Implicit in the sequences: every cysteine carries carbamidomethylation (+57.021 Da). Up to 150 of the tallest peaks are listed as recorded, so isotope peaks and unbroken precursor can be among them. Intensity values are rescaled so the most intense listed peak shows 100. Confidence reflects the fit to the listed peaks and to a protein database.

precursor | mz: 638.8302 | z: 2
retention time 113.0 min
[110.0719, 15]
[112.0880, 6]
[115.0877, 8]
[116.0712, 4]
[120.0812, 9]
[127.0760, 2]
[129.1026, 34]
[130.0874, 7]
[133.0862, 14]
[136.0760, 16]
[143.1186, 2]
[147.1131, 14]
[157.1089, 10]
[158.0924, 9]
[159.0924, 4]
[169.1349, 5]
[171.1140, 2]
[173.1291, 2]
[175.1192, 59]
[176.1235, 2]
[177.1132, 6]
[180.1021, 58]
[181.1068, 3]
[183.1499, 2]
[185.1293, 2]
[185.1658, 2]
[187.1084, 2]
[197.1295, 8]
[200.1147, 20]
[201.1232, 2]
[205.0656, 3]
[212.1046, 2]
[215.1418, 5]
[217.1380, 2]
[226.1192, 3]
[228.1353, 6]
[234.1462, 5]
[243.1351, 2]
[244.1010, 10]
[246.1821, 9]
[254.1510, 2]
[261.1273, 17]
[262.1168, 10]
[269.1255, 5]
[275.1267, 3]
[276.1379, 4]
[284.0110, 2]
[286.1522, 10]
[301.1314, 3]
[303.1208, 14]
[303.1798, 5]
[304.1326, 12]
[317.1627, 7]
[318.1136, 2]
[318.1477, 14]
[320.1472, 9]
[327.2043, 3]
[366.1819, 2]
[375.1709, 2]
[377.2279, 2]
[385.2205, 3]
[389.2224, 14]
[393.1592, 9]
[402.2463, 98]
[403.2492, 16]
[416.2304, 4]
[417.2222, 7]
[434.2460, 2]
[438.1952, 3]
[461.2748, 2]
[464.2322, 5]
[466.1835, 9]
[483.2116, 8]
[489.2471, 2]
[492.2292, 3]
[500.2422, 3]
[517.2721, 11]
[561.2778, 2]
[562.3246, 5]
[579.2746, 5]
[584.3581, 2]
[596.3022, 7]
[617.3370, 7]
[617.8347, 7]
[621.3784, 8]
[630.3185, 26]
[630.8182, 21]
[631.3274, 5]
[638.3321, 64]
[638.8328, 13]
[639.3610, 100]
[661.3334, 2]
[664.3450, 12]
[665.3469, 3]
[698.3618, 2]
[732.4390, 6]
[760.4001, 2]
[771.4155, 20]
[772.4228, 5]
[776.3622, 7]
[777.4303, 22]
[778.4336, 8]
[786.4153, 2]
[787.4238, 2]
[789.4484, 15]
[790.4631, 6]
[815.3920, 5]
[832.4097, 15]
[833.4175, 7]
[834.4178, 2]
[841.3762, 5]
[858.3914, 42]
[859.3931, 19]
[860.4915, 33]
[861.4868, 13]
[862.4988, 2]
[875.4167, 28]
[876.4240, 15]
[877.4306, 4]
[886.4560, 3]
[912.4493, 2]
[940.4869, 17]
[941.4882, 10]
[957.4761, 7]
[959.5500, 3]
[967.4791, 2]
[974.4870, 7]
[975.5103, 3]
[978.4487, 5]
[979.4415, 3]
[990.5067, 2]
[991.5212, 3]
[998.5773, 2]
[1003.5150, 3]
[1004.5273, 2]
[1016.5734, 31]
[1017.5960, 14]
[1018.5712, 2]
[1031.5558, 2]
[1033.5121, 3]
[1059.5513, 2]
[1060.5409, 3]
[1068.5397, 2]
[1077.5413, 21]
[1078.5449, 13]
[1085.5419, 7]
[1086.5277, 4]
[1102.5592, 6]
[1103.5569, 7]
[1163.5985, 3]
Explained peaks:
175.12 → y1
303.18 → y2
402.25 → y3
517.27 → y4
664.35 → y5
777.43 → y6
389.22 → y6^2
940.49 → y7
1077.54 → y8
200.11 → b1
500.24 → b3
760.40 → b5
875.42 → b6
974.49 → b7
1102.56 → b8
157.11 → y1-18
158.09 → y1-17
286.15 → y2-17
385.22 → y3-17
1059.55 → y8-18
1060.54 → y8-17
320.15 → b2-17
483.21 → b3-17
596.30 → b4-17
858.39 → b6-17
957.48 → b7-17
630.32 → prec-17^2
638.83 → prec^2
228.14 → internal-VQ
301.13 → internal-HY
110.07 → imm. H
112.09 → imm. R-17
120.08 → imm. F
136.08 → imm. Y
176.12 → y1+i
403.25 → y3+i
630.82 → prec-17^2+i
665.35 → y5+i
778.43 → y6+i
859.39 → b6-17+i
876.42 → b6+i
877.43 → b6+2i
941.49 → y7+i
1078.54 → y8+i
1103.56 → b8+i
Best candidate: (+43.01)-RHYLFDVQR 99%
Calculated mass: 1275.6473 Da
Mass error: -1.1 ppm
Backbone bonds with an ion: 8 of 8
From protein: ATP synthase peripheral stalk subunit b, mitochondrial (ATP5PB, P24539)
Measured neutral mass: 1275.646 Da
Order taken from the database: none

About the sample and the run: Sample origin: Homo sapiens. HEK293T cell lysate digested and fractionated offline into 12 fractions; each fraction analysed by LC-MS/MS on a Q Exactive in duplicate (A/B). Conditions of this sample: strain: HEK293T; material: cells; method: Q Exactive, data-dependent MS/MS. Digested with trypsin. Fragmentation type: HCD.